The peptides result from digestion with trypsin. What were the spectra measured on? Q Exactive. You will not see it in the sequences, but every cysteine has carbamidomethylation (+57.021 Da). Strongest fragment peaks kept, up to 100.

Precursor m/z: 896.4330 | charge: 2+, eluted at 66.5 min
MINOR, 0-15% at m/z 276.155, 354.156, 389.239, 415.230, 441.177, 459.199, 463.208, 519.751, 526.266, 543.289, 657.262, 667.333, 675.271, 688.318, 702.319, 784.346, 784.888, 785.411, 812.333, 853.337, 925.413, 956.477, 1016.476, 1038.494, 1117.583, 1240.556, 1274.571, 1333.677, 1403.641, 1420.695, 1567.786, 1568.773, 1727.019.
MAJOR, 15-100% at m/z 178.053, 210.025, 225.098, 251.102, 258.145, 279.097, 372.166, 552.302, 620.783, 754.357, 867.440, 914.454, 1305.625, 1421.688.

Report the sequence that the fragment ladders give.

Precursor neutral mass is 1790.851 Da (m/z 896.4330, charge state 2+).

Here is the y series, read from the C-terminus and starting from water plus a proton (19.018):
y2 276.155: +257.137 = perhaps E + K, or R + T (order unknown)
y3 389.239: +113.084 = L/I
y4 552.302: +163.063 = Y
y5 667.333: +115.031 = D
y6 754.357: +87.024 = S
y7 867.440: +113.083 = L/I
y9 1117.583: +250.143 = perhaps H + L/I (order unknown)
y11 1333.677: +216.094 = perhaps D + T, or E + S (order unknown)
y12 1420.695: +87.018 = S
Step from the last y ion to MH+: 371.16 = a stretch of undetermined residues

b ions: N-terminus first, starting mass one proton (1.007):
b2 225.098: +224.091 = perhaps H + S (order unknown)
b3 372.166: +147.068 = F
b4 459.199: +87.033 = S
b6 675.271: +216.072 = perhaps D + T, or E + S (order unknown)
b7 812.333: +137.062 = H
b8 925.413: +113.080 = L/I
b9 1038.494: +113.081 = L/I
b11 1240.556: +202.062 = perhaps A + M, or D + S (order unknown)

Reading, N- to C-terminus: {224.091}FS{216.072}HLLSDYL{257.137} (unresolved stretches are given as masses). Each L may be isoleucine.

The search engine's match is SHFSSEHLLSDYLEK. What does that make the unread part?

224.091 Da is SH, whose residues add up to 224.091.
216.072 Da is SE, whose residues add up to 216.075.
257.137 Da is EK, whose residues add up to 257.138.
The peptide's calculated mass is 1790.848 Da.

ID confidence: 99%
Fragment annotation:
y2 276.155
y3 389.239
y4 552.302
y5 667.333
y6 754.357
y7 867.440
y9 1117.583
y11 1333.677
y12 1420.695
y13 1567.786
b2 225.098
b3 372.166
b4 459.199
b6 675.271
b7 812.333
b8 925.413
b8^2+ 463.208
b9 1038.494
b9^2+ 519.751
b11 1240.556
b11^2+ 620.783
b12 1403.641
b12^2+ 702.319
y2-H2O 258.145
b3-H2O 354.156
b6-H2O 657.262
internal-DY-CO 251.102
internal-DY 279.097
y12 13C 1421.688